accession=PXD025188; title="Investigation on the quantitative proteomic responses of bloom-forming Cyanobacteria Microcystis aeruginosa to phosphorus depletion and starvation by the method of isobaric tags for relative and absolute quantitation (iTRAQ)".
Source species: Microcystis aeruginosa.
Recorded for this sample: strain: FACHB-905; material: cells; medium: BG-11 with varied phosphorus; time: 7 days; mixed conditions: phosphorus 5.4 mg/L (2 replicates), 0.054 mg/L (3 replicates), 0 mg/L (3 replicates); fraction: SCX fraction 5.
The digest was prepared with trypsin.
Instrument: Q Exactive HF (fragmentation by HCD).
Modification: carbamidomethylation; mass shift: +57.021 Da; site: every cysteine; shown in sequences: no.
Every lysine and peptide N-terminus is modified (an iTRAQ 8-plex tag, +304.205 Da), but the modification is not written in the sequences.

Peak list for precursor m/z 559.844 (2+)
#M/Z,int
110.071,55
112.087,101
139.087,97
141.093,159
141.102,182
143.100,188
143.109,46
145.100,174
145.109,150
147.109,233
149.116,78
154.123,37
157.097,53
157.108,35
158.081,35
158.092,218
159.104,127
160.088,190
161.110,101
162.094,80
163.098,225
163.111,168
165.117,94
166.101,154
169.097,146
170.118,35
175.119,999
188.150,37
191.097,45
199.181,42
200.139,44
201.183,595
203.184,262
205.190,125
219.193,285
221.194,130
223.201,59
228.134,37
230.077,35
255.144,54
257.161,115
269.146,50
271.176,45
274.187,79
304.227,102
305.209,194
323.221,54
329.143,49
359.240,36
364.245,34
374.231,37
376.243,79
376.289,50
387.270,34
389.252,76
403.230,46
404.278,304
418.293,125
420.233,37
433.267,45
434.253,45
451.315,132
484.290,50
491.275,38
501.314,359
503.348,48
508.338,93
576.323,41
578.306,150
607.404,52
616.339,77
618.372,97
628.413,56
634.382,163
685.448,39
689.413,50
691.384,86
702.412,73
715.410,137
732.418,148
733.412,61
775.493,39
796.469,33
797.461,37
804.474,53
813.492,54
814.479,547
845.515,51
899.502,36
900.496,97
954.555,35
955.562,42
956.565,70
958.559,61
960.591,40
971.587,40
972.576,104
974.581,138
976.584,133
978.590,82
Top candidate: VVDNIVR
ID confidence: 99%
Modifications: only the fixed ones
Matched intensity: 26%
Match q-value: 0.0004
Neutral mass: 1117.673 Da
Order taken from the database: none
Peak identities:
175.12: y1
501.31: y4
404.28: b1
158.09: y1-NH3
732.42: b4
715.41: y6
257.16: y2-NH3
112.09: R-NH3 immonium
618.37: b3
274.19: y2
616.34: y5
845.52: b5
484.29: y4-NH3
376.29: a1
329.14: VDN internal
503.35: b2
157.11: y1-H2O
387.27: y3